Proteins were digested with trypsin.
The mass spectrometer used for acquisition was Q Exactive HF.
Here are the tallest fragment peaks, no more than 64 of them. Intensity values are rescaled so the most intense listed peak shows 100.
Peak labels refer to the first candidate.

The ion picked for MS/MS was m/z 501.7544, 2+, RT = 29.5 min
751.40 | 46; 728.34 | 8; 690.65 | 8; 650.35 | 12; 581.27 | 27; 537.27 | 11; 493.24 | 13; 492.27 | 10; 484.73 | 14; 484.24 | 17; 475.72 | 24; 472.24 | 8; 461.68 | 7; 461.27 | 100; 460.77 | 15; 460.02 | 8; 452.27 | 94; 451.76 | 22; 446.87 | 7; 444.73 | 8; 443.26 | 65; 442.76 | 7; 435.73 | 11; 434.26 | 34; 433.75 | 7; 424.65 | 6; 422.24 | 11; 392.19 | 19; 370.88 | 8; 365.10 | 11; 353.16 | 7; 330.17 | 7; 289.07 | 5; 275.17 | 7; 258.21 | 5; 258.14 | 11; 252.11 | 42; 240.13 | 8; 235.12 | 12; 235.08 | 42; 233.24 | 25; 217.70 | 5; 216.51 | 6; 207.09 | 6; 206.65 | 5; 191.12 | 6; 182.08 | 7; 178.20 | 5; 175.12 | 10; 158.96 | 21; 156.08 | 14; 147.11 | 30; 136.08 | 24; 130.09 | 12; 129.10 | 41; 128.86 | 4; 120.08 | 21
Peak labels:
- 147.11: y1 +K
- 275.17: y2 +Q
- 422.24: y3 +F
- 537.27: y4 +D
- 650.35: y5 +I
- 751.40: y6 +T
- 444.73: y7²⁺ +H
- 252.11: b2 +NH
- 353.16: b3 +T
- 581.27: b5 +ID
- 129.10: y1-H2O
- 130.09: y1-NH3
- 258.14: y2-NH3
- 435.73: y7-H2O²⁺
- 235.08: b2-NH3
- 493.24: precursor-NH3²⁺
- 330.17: int(TID)
- 120.08: F immonium
Assignment: NHTIDFQK
Estimated probability: 99%
PTMs: none
Chemical formula: C44H67N13O14
Monoisotopic mass: 1001.4930 Da
Precursor mass error: +1.2 ppm
Precursor neutral mass: 1001.494 Da
Peptide ends: one end was not made by the enzyme
Order not shown by the fragments: none